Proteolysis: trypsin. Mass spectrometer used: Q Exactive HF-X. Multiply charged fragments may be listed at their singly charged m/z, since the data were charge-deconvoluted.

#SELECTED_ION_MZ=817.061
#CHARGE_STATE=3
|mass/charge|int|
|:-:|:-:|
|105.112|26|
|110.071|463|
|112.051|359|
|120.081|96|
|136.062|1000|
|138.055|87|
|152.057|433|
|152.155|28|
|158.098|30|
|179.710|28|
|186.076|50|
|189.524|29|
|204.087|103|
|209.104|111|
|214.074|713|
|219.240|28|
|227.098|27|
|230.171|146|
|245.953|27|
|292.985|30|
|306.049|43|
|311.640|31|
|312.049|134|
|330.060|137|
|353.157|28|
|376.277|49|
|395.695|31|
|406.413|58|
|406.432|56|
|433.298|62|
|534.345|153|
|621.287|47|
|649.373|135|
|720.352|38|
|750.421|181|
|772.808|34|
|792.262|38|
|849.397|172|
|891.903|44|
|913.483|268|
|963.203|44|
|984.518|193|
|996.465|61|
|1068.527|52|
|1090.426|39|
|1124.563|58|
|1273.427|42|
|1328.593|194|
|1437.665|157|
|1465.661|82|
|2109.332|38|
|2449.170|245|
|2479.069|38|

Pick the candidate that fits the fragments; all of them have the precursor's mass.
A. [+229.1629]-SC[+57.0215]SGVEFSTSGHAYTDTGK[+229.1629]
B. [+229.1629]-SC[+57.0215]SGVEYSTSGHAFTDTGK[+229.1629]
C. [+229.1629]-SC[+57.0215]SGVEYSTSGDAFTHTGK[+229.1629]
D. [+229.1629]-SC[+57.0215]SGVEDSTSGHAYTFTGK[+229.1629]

Answer: A ([+229.1629]-SC[+57.0215]SGVEFSTSGHAYTDTGK[+229.1629]).

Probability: 99%
Assignments: 110.071 imm(H), 120.081 imm(F), 230.171 tag ion, 353.157 int(SGHA), 376.277 y1, 433.298 y2, 534.345 y3, 621.287 b4, 649.373 y4, 720.352 b5, 750.421 y5, 849.397 b6, 891.903 b15-H2O 2+, 913.483 y6, 984.518 y7, 996.465 b7, 1328.593 b11, 1437.665 a12, 1465.661 b12, 2449.170 precursor